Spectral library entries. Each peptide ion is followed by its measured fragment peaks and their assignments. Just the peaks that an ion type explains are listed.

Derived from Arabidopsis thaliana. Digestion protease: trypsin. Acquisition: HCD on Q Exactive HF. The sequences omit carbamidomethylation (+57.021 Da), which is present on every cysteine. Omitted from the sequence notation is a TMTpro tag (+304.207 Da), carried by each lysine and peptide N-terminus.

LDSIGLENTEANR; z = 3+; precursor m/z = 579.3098
102.056 20 immonium E
112.087 6 immonium R-NH3
143.118 28 int. IG-CO
158.093 8 y1-NH3
171.113 12 int. IG
175.119 41 y1
216.098 8 int. NT
272.136 11 y2-NH3
289.162 8 y2
305.214 39 cleaved tag
343.173 8 y3-NH3
360.199 34 y3
390.304 8 a1
418.298 24 b1
471.231 5 y4-H2O
489.242 21 y4
533.326 59 b2
590.290 23 y5
592.363 15 a3
602.347 27 b3-H2O
620.358 100 b3
686.322 8 y6-H2O
687.306 19 y6-NH3
704.332 40 y6
705.447 13 a4
733.442 16 b4
790.463 72 b5
815.363 12 y7-H2O
816.352 14 y7-NH3
833.375 33 y7
986.455 8 y9-NH3
1003.480 19 y9
Match confidence: 99%

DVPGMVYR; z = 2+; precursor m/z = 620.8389
104.053 10 immonium M
112.088 6 immonium R-NH3
136.076 26 immonium Y
155.082 9 int. PG
158.093 10 y1-NH3
175.119 49 y1
286.122 20 int. PGM
305.214 20 cleaved tag
321.156 12 y2-NH3
338.183 6 y2
385.191 21 int. VPGM
392.246 4 a1
420.242 35 b1
437.251 4 y3
519.310 16 b2
548.255 7 int. PGMVY
673.384 22 b4
705.339 15 y6-NH3
722.366 24 y6
776.431 6 a5
804.422 19 b5
821.434 100 y7
903.492 4 b6
Match confidence: 99%

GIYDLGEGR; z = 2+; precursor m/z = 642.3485
102.055 28 immonium E
112.087 16 immonium R-NH3
136.076 37 immonium Y
158.092 33 y1-NH3
175.119 64 y1
232.140 42 y2
305.214 26 cleaved tag
475.319 29 b2
531.288 100 y5
638.384 11 b3
753.410 42 b4
Match confidence: 99%

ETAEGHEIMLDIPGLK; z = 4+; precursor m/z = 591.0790
102.055 9 immonium E
110.072 15 immonium H
305.214 9 cleaved tag
359.742 12 y4++
451.319 100 y1
465.235 18 b6++
529.757 46 b7++
564.404 12 y2
586.298 18 b8++
621.424 50 y3
651.818 7 b9++
718.477 9 y4
735.387 4 b4
765.873 11 b11++
792.404 12 b5
Match confidence: 99%